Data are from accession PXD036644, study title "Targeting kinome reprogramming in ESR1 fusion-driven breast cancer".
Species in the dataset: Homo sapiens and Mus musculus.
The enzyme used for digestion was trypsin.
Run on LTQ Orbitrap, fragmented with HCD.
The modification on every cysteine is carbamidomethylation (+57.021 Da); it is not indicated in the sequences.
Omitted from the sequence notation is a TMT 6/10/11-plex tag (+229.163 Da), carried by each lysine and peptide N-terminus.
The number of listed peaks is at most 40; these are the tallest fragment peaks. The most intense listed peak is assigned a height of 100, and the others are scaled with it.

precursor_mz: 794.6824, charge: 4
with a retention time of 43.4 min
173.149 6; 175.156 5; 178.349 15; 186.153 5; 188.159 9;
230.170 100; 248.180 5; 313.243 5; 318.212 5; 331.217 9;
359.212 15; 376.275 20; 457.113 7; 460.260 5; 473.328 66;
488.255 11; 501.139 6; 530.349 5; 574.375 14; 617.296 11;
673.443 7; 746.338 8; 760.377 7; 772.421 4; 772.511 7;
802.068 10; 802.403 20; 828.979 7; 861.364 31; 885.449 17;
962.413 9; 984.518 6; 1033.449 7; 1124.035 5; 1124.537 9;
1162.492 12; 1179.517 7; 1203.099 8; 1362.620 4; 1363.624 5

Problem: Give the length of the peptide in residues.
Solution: 20 amino acid residues.

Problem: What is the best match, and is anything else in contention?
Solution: EEEEDTAEKPGKEEDVVTPK, secure

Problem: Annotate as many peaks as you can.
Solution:
* 376.28 = y1
* 473.33 = y2
* 574.38 = y3
* 673.44 = y4
* 772.51 = y5
* 828.98 = y11^2
* 359.21 = b1
* 488.26 = b2
* 617.30 = b3
* 746.34 = b4
* 861.36 = b5
* 962.41 = b6
* 1033.45 = b7
* 1162.49 = b8
* 760.38 = b9^2
* 802.07 = b15^3
* 331.22 = a1
* 460.26 = a2
* 885.45 = PGKEED internal
* 230.17 = intact tag
* 802.40 = b15^3 13C

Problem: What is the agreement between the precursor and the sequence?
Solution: Expected m/z 794.6812; deviation +1.6 ppm.